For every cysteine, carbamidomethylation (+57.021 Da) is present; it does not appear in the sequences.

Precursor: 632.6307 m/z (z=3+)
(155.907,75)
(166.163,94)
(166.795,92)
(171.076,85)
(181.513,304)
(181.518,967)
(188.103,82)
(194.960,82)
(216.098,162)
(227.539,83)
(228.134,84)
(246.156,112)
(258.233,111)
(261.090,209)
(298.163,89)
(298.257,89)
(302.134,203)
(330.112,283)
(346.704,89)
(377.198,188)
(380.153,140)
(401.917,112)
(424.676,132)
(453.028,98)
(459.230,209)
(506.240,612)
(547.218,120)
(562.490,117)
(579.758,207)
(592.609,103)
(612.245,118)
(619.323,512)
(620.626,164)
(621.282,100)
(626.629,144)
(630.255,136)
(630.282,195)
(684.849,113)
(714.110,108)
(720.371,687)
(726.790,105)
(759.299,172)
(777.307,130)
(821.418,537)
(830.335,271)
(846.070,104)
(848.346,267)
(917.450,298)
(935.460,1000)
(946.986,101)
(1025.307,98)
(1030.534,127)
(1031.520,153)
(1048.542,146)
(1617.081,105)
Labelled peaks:
188.103 → a2
216.098 → b2
228.134 → int(LN)
246.156 → y2
261.090 → int(ME)
302.134 → int(EAT)
330.112 → b3-NH3
377.198 → y3
459.230 → y8-H2O^2+
506.240 → y4
547.218 → b5
619.323 → y5
626.629 → precursor-H2O^3+
630.255 → b6-H2O
720.371 → y6
759.299 → b7-H2O
777.307 → b7
821.418 → y7
830.335 → b8-H2O
848.346 → b8
917.450 → y8-H2O
935.460 → y8
1030.534 → y9-H2O
1031.520 → y9-NH3
1048.542 → y9
Possible identities:
- QSMEATEALNTTLEMAR, probability 99%
Modified residues: none
Monoisotopic mass: 1894.8765 Da
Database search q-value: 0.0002
Taxon: Chlamydomonas reinhardtii
Neutral mass: 1894.870 Da
Order not fixed by the main ion series: Q1-S2, M3-A5, T6-E7, A16-R17

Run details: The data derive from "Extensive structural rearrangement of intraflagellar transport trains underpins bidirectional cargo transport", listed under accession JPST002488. Organism: Chlamydomonas reinhardtii. Sample details: strain: CC-4422 (dhc1b-3, mt+); genotype: dhc1b-3 temperature-sensitive dynein-2 heavy chain mutant; material: cilia; treatment: 34 °C for 10 hours, in situ DSSO cross-linking; medium: Tris-acetate-phosphate (TAP); extract: DSSO cross-linked peptides, size exclusion chromatography fraction; fraction: SEC C4. Protease used: trypsin. Tandem mass spectra were obtained on Orbitrap Eclipse.